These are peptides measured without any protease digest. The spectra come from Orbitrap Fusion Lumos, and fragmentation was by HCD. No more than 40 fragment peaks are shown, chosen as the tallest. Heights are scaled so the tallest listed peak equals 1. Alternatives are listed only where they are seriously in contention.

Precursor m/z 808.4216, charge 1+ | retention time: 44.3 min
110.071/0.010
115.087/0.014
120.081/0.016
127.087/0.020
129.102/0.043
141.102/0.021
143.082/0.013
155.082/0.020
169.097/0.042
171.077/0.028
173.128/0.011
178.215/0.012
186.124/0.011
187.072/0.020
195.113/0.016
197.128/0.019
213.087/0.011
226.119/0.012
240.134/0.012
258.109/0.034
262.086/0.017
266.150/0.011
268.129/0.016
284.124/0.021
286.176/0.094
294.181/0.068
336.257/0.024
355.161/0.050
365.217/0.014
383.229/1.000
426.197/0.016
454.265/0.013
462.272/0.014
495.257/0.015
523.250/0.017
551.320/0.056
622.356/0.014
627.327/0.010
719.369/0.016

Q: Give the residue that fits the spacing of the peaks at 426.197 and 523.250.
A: Gap 97.053: proline (P), residue mass 97.053.

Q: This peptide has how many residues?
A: A total of 9 residues.

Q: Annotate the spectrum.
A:
y3 286.176
y4 383.229
y5 454.265
y6 551.320
y7 622.356
b2 187.072
b3 258.109
b4 355.161
b5 426.197
b6 523.250
b8 719.369
y4-H2O 365.217
a6 495.257
int. AA-CO 115.087
int. AP-CO 141.102
int. AA 143.082
int. AP 169.097
int. PP 195.113
int. PV 197.128
int. AAP 240.134
int. PAP 266.150
int. PPV 294.181
int. PAPPV 462.272

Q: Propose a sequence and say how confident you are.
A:
* DAAPAPPVA (confident, 99%)

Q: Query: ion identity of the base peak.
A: Identity of m/z 383.229: y4 - the last 4 residues (PPVA), charge 1+.

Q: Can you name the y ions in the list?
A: y3, y4, y5, y6 and y7.